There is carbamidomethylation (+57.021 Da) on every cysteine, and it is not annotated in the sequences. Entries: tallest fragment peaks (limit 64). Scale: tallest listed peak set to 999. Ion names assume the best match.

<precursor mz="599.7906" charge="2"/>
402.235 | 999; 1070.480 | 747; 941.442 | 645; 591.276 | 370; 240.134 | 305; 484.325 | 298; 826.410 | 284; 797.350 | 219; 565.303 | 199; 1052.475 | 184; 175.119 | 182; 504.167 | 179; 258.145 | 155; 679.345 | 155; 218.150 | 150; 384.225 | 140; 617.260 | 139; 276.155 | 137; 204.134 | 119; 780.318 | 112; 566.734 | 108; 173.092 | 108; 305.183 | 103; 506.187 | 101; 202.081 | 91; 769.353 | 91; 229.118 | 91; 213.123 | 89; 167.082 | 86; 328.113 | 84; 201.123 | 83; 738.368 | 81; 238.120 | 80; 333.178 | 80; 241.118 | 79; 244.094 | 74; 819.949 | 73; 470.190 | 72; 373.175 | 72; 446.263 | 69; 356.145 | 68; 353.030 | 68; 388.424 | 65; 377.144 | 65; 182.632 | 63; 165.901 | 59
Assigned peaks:
402.235,y4
1070.480,y9
941.442,y8
591.276,p-NH3^2
240.134,b2-H2O
826.410,y7
797.350,b6
565.303,y5
1052.475,b9
258.145,b2
679.345,y6
218.150,y2
384.225,y4-H2O
617.260,b5-NH3
780.318,b6-NH3
305.183,y3
506.187,int(EDFN)
769.353,a6
201.123,y2-NH3
241.118,b2-NH3
373.175,b3
356.145,b3-NH3
377.144,int(DFN)
Shortlist:
  KEDFNYPSAK, firm
Molecular formula: C54H79N13O18
Calculated mass: 1197.5666 Da
Bond coverage: 9 of 9
Species: Aquifex aeolicus

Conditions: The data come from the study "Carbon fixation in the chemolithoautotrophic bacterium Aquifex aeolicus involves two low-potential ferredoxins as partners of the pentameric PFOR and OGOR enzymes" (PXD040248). The sample is from Aquifex aeolicus. Sample details: strain: VF5; material: cells; medium: SME mineral medium with thiosulfate under H2/CO2; time: late exponential phase; extract: total protein extract (5% SDS), S-Trap digestion. Proteins were cut into peptides with trypsin. For these measurements the instrument was Q Exactive and fragmentation was done by HCD.